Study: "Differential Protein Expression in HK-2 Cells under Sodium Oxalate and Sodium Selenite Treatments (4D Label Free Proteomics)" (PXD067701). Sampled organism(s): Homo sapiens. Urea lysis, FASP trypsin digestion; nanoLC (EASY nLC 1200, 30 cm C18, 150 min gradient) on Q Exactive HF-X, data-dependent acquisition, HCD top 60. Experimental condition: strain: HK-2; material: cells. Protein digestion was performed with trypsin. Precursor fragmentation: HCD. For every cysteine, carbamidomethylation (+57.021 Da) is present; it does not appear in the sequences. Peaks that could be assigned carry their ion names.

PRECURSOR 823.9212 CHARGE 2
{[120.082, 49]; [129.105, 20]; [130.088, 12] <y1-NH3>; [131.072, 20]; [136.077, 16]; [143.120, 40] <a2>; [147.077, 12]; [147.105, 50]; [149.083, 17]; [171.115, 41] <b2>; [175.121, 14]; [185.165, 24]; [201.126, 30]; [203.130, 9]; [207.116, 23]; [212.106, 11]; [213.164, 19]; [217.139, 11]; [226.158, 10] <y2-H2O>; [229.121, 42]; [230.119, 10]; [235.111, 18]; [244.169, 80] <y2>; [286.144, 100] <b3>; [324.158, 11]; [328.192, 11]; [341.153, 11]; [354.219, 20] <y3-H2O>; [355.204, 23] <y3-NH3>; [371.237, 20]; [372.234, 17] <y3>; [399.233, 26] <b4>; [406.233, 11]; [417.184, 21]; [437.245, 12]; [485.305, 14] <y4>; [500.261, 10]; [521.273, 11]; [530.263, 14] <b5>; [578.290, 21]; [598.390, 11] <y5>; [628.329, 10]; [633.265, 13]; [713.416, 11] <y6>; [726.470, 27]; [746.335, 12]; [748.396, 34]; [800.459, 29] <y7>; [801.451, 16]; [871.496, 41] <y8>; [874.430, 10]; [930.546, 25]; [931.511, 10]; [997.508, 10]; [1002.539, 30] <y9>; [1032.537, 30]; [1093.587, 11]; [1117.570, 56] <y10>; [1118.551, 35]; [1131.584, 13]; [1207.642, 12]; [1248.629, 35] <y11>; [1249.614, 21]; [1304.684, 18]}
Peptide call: GIDLMDMASDILQPK
Probability correct: 0.99
Modified residues: none; Chemical formula: C70H119N17O24S2; Share of listed intensity explained: 42%; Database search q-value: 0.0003; Source protein: Delta(3,5)-Delta(2,4)-dienoyl-CoA isomerase, mitochondrial (ECH1, Q13011); Specificity: one end was not made by the enzyme; Order not shown by the fragments: G1-I2, P14-K15